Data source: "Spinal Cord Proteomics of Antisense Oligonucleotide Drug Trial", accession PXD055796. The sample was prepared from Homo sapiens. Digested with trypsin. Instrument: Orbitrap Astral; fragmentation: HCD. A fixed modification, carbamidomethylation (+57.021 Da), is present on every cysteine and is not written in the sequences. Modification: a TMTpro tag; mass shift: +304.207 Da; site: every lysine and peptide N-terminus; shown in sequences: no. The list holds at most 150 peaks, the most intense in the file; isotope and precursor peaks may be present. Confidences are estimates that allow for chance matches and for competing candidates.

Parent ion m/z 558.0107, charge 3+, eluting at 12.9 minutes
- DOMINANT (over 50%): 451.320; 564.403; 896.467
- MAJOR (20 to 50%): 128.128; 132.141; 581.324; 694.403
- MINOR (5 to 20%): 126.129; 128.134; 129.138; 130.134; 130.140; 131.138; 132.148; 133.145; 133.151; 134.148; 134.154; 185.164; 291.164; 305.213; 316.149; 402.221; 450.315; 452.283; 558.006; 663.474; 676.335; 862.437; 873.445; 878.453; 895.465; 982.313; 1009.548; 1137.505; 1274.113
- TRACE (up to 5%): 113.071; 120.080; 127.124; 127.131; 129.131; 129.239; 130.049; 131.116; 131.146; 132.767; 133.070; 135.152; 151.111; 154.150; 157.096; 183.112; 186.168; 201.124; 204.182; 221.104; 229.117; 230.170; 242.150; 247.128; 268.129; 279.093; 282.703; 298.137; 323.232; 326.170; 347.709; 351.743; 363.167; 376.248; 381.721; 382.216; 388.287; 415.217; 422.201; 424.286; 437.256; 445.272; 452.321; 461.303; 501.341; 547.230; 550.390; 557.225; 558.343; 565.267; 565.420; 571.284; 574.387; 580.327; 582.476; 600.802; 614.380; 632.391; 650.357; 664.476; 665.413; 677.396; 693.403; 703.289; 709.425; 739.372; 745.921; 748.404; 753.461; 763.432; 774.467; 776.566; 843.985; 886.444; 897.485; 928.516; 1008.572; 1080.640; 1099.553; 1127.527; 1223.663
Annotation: 120.080 [F immonium], 126.129 [tag reporter], 127.124 [tag reporter], 127.131 [tag reporter], 128.128 [tag reporter], 128.134 [tag reporter], 129.131 [tag reporter], 129.138 [tag reporter], 130.134 [tag reporter], 130.140 [tag reporter], 131.138 [tag reporter], 131.146 [tag reporter], 132.141 [tag reporter], 132.148 [tag reporter], 133.145 [tag reporter], 133.151 [tag reporter], 134.148 [tag reporter], 134.154 [tag reporter], 135.152 [tag reporter], 183.112 [int IS-H2O], 201.124 [int IS], 229.117 [int DI], 282.703 [y2^2], 298.137 [int ISD-H2O], 305.213 [whole tag], 316.149 [int ISD], 415.217 [int SDIV], 424.286 [a1], 451.320 [y1], 452.283 [b1], 452.321 [y1 13C], 558.006 [precursor^3], 558.343 [precursor^3 13C], 564.403 [y2], 581.324 [b2], 663.474 [y3], 664.476 [y3 13C], 694.403 [b3], 763.432 [b4-H2O], 776.566 [y4], 878.453 [b5-H2O], 896.467 [b5], 1009.548 [b6]
Match: FEISDIVIK
Match confidence: 99%
Other contenders: n/a
Molecular formula: C66[13C]14H132N12[15N]4O21 | Precursor mass error: -0.1 ppm | Explained intensity: 72% | Bond coverage: 7 of 8 | Taxon: Homo sapiens | Measured neutral mass: 1671.010 Da | Order not shown by the fragments: S4-D5